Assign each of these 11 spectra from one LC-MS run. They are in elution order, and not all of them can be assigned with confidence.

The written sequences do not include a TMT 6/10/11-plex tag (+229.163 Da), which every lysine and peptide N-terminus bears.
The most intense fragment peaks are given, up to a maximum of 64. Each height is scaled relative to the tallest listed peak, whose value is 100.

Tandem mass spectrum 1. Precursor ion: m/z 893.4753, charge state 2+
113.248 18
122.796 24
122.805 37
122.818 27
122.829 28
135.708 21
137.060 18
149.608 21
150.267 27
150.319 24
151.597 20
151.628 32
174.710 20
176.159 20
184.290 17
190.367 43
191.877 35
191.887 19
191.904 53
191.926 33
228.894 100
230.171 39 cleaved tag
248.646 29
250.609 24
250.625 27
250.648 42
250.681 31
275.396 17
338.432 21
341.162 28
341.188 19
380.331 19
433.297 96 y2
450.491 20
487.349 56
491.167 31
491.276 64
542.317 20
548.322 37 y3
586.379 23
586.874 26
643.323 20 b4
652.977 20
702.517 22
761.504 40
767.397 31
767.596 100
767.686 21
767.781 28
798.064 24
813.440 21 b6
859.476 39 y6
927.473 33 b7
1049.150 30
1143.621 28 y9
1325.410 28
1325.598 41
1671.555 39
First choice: SNPDGLNPVDN(+0.98)GK (prob. 70%)

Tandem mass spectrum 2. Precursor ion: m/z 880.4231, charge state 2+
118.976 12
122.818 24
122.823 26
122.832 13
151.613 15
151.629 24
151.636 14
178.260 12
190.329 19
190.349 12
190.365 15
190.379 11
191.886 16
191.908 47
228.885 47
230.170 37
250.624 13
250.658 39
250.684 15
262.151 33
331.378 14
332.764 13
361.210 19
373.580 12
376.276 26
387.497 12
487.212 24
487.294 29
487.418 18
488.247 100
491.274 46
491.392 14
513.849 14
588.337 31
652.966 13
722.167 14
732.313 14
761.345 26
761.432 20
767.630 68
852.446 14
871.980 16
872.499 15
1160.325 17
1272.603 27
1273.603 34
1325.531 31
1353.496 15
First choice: unassigned

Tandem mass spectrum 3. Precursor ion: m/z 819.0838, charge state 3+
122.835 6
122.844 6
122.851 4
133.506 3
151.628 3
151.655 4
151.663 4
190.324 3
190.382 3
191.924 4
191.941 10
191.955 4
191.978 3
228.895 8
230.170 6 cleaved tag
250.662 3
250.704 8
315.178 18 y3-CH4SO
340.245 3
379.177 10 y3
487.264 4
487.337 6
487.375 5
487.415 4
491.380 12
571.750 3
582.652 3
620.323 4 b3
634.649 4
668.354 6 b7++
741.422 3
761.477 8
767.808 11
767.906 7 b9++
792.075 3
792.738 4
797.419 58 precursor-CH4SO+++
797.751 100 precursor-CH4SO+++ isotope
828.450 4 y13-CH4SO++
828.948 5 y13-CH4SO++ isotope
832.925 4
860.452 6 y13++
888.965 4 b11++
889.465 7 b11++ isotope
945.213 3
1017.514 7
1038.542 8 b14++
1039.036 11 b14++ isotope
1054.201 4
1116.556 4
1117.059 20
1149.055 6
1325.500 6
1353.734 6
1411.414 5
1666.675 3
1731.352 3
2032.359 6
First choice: QFDDNKEAQELLADGM(+15.99)R selected as M+1 (prob. 55%)

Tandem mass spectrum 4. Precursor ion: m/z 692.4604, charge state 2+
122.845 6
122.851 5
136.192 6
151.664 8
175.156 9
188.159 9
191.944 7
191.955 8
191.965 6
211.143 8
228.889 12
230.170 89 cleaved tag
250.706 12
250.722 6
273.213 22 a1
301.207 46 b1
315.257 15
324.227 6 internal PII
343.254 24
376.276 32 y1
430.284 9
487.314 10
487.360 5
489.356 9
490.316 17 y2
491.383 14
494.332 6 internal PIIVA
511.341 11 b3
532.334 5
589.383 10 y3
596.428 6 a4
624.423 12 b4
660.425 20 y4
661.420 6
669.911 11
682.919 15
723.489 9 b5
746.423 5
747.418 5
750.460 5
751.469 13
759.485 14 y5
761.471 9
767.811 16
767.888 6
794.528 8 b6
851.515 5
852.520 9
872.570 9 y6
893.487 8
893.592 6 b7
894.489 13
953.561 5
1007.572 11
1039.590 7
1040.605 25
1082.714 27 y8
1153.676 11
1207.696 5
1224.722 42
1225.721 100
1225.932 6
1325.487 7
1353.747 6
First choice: APIIVAVNK selected as M+1 (prob. 99%)
Calculated monoisotopic mass: 1381.9063 Da
Cleavages seen: 7 of 8

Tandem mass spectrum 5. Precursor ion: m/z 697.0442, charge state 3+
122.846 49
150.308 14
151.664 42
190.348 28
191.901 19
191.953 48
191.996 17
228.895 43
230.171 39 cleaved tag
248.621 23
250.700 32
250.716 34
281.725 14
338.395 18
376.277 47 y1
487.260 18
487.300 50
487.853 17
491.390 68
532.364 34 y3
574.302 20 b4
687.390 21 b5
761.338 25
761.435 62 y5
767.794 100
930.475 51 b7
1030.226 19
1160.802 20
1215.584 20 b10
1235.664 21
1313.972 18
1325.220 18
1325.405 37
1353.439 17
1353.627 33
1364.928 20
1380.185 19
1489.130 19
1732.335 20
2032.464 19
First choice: DAASLNEVADLNN(+0.98)GVK (prob. 50%) or DAASLNEVADLN(+0.98)NGVK (prob. 5%)

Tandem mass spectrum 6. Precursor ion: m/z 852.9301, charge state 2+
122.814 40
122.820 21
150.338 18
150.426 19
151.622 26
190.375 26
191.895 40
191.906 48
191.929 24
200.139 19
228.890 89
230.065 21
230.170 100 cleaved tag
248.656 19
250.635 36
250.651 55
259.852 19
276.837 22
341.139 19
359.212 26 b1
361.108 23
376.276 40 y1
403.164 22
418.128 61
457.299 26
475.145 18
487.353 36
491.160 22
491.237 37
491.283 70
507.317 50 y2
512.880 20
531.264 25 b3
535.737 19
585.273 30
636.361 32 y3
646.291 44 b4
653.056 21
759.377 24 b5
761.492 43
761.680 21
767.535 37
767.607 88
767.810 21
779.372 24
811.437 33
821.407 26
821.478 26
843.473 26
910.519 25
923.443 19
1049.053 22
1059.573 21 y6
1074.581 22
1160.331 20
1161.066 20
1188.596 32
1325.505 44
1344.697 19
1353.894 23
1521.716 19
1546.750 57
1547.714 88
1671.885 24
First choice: EGN(+0.98)DLYFEMK (prob. 85%)
Calculated monoisotopic mass: 1703.8482 Da
Cleavages seen: 7 of 9

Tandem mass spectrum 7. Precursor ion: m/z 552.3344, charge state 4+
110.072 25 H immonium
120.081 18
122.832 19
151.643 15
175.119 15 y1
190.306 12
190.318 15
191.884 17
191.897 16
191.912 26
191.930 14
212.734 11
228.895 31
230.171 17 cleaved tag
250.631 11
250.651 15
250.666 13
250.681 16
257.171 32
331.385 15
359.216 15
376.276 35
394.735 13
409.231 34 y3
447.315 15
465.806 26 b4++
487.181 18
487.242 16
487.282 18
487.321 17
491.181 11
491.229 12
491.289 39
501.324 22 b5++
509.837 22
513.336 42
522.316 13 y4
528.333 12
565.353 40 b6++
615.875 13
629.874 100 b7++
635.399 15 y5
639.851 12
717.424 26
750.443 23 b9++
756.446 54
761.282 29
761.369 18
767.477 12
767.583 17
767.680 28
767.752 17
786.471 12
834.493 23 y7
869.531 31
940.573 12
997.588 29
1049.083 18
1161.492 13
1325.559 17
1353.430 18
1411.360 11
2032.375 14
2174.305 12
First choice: KTLEAQEIQAILPHR selected as M+1 (prob. 99%)
Calculated monoisotopic mass: 2204.3047 Da
Cleavages seen: 10 of 14

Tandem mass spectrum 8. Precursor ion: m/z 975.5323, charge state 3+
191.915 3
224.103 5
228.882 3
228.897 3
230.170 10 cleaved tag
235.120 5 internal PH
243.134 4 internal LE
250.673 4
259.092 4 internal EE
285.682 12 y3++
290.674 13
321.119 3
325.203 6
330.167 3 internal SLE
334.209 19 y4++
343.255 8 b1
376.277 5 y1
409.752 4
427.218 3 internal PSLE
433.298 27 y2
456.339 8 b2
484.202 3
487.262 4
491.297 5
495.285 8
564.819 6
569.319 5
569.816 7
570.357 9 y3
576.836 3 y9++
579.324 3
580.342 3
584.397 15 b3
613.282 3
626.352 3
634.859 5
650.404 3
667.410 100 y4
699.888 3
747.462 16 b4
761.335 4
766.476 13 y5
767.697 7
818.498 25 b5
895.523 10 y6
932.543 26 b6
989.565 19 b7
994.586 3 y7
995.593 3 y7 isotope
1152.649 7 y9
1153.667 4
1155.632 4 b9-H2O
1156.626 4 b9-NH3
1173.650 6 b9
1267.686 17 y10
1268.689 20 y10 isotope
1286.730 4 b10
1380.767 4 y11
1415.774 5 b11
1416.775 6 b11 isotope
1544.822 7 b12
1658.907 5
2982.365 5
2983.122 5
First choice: LIQYANGPSLEEIN(+0.98)GTVEVPHGK (prob. 90%)
Calculated monoisotopic mass: 2923.5697 Da
Cleavages seen: 20 of 22

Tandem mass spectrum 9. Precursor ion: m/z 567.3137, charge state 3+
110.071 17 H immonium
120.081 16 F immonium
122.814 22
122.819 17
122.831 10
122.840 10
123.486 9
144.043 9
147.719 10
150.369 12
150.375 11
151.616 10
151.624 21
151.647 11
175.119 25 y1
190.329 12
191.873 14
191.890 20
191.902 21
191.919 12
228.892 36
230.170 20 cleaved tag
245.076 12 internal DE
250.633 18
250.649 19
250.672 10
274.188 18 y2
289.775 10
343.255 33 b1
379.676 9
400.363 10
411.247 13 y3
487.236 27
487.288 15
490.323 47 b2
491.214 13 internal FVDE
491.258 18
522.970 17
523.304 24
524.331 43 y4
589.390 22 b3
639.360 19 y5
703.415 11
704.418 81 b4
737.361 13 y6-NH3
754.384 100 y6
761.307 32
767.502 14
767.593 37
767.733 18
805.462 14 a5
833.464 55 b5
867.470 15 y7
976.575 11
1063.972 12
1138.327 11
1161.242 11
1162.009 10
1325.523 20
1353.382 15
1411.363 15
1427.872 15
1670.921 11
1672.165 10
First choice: LFVDELN(+0.98)DLHVR (prob. 90%)
Calculated monoisotopic mass: 1698.9144 Da
Cleavages seen: 11 of 11

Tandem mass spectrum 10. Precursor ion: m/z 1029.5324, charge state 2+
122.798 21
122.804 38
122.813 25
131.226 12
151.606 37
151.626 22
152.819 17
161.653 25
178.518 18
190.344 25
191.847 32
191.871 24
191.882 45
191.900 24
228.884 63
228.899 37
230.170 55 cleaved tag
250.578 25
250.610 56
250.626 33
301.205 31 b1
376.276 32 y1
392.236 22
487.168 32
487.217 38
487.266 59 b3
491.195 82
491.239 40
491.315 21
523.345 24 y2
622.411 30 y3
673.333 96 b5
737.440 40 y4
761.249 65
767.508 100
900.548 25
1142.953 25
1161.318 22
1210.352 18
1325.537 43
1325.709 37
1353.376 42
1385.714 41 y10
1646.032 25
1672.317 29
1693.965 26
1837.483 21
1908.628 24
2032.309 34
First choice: AADAN(+0.98)GYEALDDVFK (prob. 80%)

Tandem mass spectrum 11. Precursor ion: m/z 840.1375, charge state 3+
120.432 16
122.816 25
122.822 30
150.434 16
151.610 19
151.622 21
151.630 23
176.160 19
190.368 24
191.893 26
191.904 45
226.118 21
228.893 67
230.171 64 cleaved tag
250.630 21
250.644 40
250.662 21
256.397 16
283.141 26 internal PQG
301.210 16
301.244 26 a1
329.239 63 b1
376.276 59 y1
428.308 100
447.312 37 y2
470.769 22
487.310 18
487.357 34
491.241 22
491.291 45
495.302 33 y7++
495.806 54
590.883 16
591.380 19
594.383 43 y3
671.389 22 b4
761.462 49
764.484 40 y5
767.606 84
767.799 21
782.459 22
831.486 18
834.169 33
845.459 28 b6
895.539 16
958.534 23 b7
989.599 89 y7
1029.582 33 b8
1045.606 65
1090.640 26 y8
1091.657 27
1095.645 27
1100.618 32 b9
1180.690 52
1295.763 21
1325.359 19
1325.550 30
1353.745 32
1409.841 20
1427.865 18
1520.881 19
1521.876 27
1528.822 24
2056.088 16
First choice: VLNDSSIAAN(+0.98)NVTPQGLFAK (prob. 40%) or VLNDSSIAANN(+0.98)VTPQGLFAK (prob. 30%) or VLNDSSIAANNVTPQGLFAK selected as M+1 (prob. 20%)

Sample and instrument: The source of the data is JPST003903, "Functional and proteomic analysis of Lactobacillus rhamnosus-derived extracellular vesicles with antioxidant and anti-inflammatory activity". The sample material stems from Lacticaseibacillus rhamnosus. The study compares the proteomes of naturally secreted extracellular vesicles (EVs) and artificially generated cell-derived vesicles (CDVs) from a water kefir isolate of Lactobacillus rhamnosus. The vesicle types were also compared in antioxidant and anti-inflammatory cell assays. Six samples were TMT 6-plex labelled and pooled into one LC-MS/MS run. Experimental condition: strain: BS-Pro-8 (KCTC 15876BP); material: bacterial vesicles (extracellular vesicles and cell-derived vesicles, pooled); method: TMT 6-plex, nano-LC C18, Orbitrap Exploris 480; tmt channels: extracellular vesicles and cell-derived vesicles. Digestion protease: trypsin. The peptide ions were fragmented by HCD.